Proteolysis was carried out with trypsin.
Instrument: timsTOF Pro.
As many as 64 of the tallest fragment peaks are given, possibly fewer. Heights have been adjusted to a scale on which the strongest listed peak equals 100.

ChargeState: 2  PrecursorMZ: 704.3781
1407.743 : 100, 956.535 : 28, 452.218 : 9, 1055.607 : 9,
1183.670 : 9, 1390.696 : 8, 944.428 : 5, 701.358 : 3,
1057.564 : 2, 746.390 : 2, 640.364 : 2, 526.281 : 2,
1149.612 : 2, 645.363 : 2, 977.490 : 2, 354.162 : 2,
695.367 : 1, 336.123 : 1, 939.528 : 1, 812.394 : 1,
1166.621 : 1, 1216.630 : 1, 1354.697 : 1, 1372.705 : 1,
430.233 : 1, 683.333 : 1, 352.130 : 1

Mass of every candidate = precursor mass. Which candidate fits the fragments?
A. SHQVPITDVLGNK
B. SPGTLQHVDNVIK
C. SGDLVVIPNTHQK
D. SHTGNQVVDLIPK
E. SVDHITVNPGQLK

A

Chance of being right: 0.99
What each peak is: 1407.743 -> parent; 956.535 -> y9; 452.218 -> b4; 1055.607 -> y10; 1183.670 -> y11; 746.390 -> y7; 526.281 -> internal PITDV; 645.363 -> y6; 977.490 -> b9; 695.367 -> parent-H2O^2; 336.123 -> b3-NH3; 939.528 -> y9-NH3; 1166.621 -> y11-NH3